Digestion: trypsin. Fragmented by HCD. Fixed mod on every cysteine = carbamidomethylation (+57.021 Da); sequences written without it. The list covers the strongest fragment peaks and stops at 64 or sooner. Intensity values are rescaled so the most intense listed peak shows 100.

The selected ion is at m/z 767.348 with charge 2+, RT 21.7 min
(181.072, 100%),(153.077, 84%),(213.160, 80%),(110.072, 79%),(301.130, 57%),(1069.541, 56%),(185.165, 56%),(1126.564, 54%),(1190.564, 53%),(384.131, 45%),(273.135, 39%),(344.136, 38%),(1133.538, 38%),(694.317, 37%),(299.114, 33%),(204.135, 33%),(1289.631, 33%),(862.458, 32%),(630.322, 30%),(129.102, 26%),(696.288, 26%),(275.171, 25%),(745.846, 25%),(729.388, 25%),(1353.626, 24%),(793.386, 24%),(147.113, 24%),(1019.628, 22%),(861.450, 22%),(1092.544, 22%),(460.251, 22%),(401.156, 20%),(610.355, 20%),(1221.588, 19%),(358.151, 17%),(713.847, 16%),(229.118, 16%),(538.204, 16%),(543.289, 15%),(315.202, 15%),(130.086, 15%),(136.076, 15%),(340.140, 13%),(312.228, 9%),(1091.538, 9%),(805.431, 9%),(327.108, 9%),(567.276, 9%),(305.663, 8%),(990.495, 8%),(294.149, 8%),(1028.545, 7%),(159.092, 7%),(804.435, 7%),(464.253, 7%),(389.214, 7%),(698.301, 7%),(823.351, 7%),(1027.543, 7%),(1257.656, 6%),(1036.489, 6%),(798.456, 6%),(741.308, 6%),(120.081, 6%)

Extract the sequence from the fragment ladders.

At charge 2+, a precursor m/z of 767.348 gives a neutral mass of 1532.681 Da.

Series: y; read from: C-terminus; start: water plus a proton (19.018):
y1 147.113: +128.095 = K
y2 204.135: +57.022 = G
y3 275.171: +71.036 = A
y4 389.214: +114.043 = N
y5 460.251: +71.037 = A
y7 694.317: +234.066 = possibly M(+15.99) + S (order not shown)
y8 793.386: +99.069 = V
y10 1036.489: +243.103 = possibly D + K, or D + Q, or E + N, or G + W (order not shown)
y11 1133.538: +97.049 = P
y12 1190.564: +57.026 = G
y13 1353.626: +163.062 = Y
Going from the last y ion to the whole peptide (MH+): 180.06 = H with the terminal +43.01

b series (read from the N-terminus; start 1.007, a proton):
b1 181.072: +180.065 = H with the terminal +43.01
b2 344.136: +163.064 = Y
b3 401.156: +57.020 = G
b ion 741.308: +340.152 = a gap that this step does not resolve

So far the sequence reads [Carbamyl]-HYGP[243.103 Da]V[234.066 Da]ANAGK, with masses in place of the unread parts.

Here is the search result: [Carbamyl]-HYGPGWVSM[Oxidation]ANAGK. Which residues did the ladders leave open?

243.103: GW, 243.101 by calculation
234.066: SM[Oxidation], 234.067 by calculation
Total: 1532.683 Da calculated, 1532.681 Da from the precursor.

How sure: very likely, 90%
Peak labels:
110.072,imm H
129.102,y1-H2O
130.086,y1-NH3
136.076,imm Y
147.113,y1
153.077,a1
159.092,imm W
181.072,b1
204.135,y2
275.171,y3
344.136,b2
389.214,y4
401.156,b3
460.251,y5
543.289,y6-CH4SO
567.276,y11(2+)
630.322,y7-CH4SO
694.317,y7
729.388,y8-CH4SO
741.308,b6
793.386,y8
1036.489,y10
1069.541,y11-CH4SO
1126.564,y12-CH4SO
1133.538,y11
1190.564,y12
1289.631,y13-CH4SO
1353.626,y13